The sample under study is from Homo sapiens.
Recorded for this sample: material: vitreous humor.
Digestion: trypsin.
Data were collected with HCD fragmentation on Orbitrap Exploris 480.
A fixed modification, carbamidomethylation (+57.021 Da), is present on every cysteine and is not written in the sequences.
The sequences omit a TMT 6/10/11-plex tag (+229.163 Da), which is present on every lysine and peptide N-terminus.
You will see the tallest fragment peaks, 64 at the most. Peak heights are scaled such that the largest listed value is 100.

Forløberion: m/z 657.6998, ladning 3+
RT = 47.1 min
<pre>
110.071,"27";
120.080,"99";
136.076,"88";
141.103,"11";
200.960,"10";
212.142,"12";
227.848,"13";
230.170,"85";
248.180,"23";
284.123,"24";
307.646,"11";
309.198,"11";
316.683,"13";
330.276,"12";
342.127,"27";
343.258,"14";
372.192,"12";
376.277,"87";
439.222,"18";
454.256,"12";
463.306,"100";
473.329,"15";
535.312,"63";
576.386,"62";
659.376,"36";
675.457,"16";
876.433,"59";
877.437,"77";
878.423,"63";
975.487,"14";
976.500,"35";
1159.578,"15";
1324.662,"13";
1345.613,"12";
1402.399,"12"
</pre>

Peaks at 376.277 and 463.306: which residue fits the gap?
The peaks are 87.029 apart, matching serine (S) with residue mass 87.032.

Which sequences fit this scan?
{"TGFPEDVYSAVLSK": "99%"}

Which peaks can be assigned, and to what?
immonium F (120.08), immonium Y (136.08), intact tag (230.17), internal PED (342.13), y1 (376.28), y2 (463.31), b3 (535.31), y3 (576.39), y4 (675.46), b6 (876.43), b7 (975.49)

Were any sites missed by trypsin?
No site was missed.

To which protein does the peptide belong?
Cadherin-2 (CDH2, P19022), residues 34 to 47.

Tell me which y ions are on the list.
y1, y2, y3 and y4.